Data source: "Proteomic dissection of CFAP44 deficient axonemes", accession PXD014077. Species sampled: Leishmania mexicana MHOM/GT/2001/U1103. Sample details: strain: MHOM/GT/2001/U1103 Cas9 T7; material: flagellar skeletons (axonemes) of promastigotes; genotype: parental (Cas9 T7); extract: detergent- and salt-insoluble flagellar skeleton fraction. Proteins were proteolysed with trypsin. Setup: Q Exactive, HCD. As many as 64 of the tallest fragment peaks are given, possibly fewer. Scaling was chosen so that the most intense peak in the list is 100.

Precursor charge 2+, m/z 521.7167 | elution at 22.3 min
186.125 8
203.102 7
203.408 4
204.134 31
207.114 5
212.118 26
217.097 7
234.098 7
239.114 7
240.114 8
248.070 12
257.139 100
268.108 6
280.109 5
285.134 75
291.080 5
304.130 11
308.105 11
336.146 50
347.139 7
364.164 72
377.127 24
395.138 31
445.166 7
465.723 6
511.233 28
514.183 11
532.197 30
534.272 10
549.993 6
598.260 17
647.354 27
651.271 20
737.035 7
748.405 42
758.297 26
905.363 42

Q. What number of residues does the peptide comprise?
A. A total of 8 residues.

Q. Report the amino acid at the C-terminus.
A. K (lysine).

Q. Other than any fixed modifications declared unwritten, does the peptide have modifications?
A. Yes, the peptide carries carbamidomethylation on C3 and carbamidomethylation on C6.

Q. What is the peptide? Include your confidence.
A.
1. HFC[Carbamidomethyl]SFC[Carbamidomethyl]GK - 99%

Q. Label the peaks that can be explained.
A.
257.139 a2
285.134 b2
364.164 y3
905.363 y7
395.138 int(FC[Carbamidomethyl]S)
204.134 y2
532.197 b4
511.233 y4
758.297 y6
377.127 int(FC[Carbamidomethyl]S-H2O)
598.260 y5
248.070 int(C[Carbamidomethyl]S)
514.183 b4-H2O
308.105 int(FC[Carbamidomethyl])
186.125 y2-H2O
445.166 b3
347.139 y3-NH3
280.109 int(FC[Carbamidomethyl]-CO)

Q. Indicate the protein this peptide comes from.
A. 60S ribosomal protein L37a (LMXM_21_1820, E9ASW6), residues 37 to 44.

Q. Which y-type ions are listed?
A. y2, y3, y4, y5, y6 and y7.

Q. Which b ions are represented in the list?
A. b2, b3 and b4.

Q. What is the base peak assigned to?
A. The signal at m/z 257.139 is annotated a2: the first 2 residues (HF), charge 1+, minus CO.